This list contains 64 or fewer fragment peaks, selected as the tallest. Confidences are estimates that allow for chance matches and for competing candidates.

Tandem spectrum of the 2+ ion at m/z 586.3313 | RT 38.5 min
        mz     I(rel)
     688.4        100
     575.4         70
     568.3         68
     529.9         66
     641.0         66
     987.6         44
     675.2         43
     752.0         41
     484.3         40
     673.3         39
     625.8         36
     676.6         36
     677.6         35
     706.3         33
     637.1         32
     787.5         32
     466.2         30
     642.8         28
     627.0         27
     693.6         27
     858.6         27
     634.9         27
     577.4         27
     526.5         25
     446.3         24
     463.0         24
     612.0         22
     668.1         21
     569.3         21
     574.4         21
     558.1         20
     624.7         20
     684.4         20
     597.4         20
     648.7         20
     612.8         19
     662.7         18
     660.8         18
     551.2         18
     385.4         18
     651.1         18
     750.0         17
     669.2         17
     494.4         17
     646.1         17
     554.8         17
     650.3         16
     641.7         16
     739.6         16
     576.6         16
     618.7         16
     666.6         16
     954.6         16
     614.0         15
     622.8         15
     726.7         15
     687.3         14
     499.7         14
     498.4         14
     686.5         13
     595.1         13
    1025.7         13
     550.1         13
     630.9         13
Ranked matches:
#1 AIEAVLEDLAK	secure, 99%
Modified residues: none; Chemical formula: C52H90N12O18; Monoisotopic mass: 1170.6496 Da; Bonds covered: 8 of 10; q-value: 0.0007; From protein: Large ribosomal subunit protein uL5 (rplE, Q4AAF2); Residues: 49-59; Organism: Mesomycoplasma hyopneumoniae; Order not fixed by the main ion series: A1-I2, D8-L9
Peak labels:
  385.4 b4
  446.3 y4
  484.3 b5
  494.4 y9²⁺
  575.4 y5
  576.6 y5 M+1
  577.4 parent-H2O²⁺
  597.4 b6
  688.4 y6
  787.5 y7
  858.6 y8
  954.6 b9
  987.6 y9
  1025.7 b10

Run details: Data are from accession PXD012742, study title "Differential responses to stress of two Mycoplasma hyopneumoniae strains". Organisms in this study: Mesomycoplasma hyopneumoniae J and Mesomycoplasma hyopneumoniae 7448. Conditions of this sample: strain: 7448; treatment: control (no stress). Enzyme used for proteolysis: trypsin. The mass spectrometer used was LTQ Orbitrap Elite, with CID as the fragmentation method. Fragment m/z values are accurate only to about 0.5.